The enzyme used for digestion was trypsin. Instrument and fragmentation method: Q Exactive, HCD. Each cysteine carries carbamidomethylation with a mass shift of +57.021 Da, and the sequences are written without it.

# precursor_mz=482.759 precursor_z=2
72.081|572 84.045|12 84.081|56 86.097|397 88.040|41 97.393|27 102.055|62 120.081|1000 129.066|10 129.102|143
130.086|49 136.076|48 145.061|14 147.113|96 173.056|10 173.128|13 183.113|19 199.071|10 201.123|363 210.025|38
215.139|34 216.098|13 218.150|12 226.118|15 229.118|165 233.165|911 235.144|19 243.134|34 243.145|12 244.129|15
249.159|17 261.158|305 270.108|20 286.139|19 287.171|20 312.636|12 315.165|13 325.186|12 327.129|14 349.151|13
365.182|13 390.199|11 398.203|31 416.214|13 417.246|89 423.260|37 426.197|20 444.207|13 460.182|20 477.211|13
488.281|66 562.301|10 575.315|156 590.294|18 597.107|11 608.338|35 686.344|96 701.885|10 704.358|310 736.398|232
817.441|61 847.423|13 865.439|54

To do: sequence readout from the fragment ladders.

The precursor has m/z 482.759 and charge 2+, which gives a neutral mass of 963.503 Da.

The y ladder begins at 19.018 (water plus a proton) and is read from the C-terminus:
y1 147.113: +128.095 = K
y ion 417.246: +270.133 = possibly N + R (order not shown)
y ion 488.281: +71.035 = A
y ion 575.315: +87.034 = S
y ion 817.441: +242.126 = possibly E + L/I, or K + N (order not shown)
Last y ion to whole peptide (MH+): 147.07 = F

Here is the b series, read from the N-terminus and starting from a proton (1.007):
b2 261.158: +260.151 = possibly F + L/I (order not shown)
b3 390.199: +129.041 = E
b ion 704.358: +314.159 = possibly K + W (order not shown)
(MH+ - H2O) less the final b ion: 242.14 = possibly E + L/I, or K + N (order not shown)

Across the two ladders, b 261.158 to the complement of y 817.441: 113.08 = L/I
Across the two ladders, b 704.358 to the complement of y 417.246: 156.09 = possibly R, or G + V (order not shown)
Across the two ladders, b 704.358 to the complement of y 147.113: 114.05 = N

Sequence with mass gaps: FLESA(156.09 Da)NK. Read L as L or I.

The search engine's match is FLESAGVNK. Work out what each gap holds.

156.09 = GV (calculated 156.090)
Total: 963.503 Da calculated, 963.503 Da from the precursor.

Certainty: confident
Labelled peaks:
120.081: imm. F
233.165: a2
72.081: imm. V
86.097: imm. L/I
704.358: b7
261.158: b2
575.315: y6
129.102: y1-H2O
147.113: y1
686.344: b7-H2O
417.246: y4
488.281: y5
102.055: imm. E
817.441: y8
84.081: imm. K-NH3
130.086: y1-NH3
215.139: internal LE-CO
243.134: internal LE
244.129: y2-NH3
315.165: internal SAGV
216.098: internal SAG
84.045: imm. E-H2O
243.145: b2-H2O
390.199: b3
129.066: internal AG